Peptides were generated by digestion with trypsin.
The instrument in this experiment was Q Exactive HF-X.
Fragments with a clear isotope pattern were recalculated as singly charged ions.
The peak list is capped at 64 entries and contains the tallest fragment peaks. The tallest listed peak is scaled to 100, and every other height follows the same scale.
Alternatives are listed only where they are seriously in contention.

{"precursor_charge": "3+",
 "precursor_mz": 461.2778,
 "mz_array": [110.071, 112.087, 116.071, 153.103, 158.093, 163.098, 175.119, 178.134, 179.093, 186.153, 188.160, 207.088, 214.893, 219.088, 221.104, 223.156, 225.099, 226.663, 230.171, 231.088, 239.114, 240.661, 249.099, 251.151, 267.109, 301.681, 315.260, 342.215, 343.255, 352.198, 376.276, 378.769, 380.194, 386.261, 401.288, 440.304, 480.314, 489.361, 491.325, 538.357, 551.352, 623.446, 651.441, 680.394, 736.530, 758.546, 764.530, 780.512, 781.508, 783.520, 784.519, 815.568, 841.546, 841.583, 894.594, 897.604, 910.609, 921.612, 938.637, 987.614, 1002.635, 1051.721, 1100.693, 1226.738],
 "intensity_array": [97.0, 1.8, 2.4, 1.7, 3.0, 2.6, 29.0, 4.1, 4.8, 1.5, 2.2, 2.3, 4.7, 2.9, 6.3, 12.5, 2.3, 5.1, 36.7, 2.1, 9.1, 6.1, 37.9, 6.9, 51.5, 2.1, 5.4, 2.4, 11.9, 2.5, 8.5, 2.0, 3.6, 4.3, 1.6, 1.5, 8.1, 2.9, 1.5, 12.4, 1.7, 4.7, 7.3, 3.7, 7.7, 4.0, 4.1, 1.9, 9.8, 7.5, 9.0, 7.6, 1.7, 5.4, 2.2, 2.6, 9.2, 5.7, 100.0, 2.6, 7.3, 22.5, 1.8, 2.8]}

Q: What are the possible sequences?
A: {"(ac)-SHLPM(ox)K(tmt)LLR": "98%"}

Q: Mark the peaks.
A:
  110.071 immonium H
  112.087 immonium R-17
  158.093 y1-17
  175.119 y1
  230.171 intact tag
  239.114 a2
  249.099 b2-18
  267.109 b2
  352.198 a3
  380.194 b3
  401.288 y3
  758.546 y4
  841.583 y5-64
  938.637 y6-64
  1002.635 y6
  1051.721 y7-64

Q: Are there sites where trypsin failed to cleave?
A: 1 altogether: after K6.

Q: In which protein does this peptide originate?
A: ATP-dependent RNA helicase DDX18 (DDX18, Q9NVP1), residues 2 to 10.